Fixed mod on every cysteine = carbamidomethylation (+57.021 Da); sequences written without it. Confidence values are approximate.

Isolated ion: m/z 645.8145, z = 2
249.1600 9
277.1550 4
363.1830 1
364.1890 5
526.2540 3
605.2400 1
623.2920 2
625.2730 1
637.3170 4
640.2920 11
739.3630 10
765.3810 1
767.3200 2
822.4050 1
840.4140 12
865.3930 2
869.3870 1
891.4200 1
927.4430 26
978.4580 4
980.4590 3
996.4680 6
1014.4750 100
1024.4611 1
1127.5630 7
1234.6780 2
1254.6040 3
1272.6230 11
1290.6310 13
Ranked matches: {"YLSSTVNYDTK": "confident"}
Modifications: none | Monoisotopic mass: 1289.6139 Da | Precursor mass error: +0.4 ppm | Share of listed intensity explained: 85% | Bond coverage: 8 of 10 | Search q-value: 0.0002 | Neutral mass: 1289.614 Da
Assignments: {"y3": 363.1830, "y4": 526.2540, "y5": 640.2920, "y6": 739.3630, "y7": 840.4140, "y8": 927.4430, "y9": 1014.4750, "y10": 1127.5630, "b2": 277.1550, "b3": 364.1890, "b7": 765.3810, "y7-H2O": 822.4050, "y9-H2O": 996.4680, "a2": 249.1600, "precursor": 1290.6310}

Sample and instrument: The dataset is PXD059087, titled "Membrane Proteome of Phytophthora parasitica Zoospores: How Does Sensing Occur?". The sample is from Phytophthora nicotianae. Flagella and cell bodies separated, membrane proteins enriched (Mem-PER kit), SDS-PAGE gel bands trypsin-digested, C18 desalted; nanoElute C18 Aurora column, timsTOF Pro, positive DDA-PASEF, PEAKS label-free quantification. Sample conditions: material: zoospore cell body membrane fraction; time: zoospore stage; medium: V8 liquid medium, then 2% water agar for 7 days, zoospores released in water; extract: membrane-enriched (Mem-PER), SDS-PAGE gel band in-gel tryptic digest. The protease here was trypsin. Data acquired on timsTOF Pro.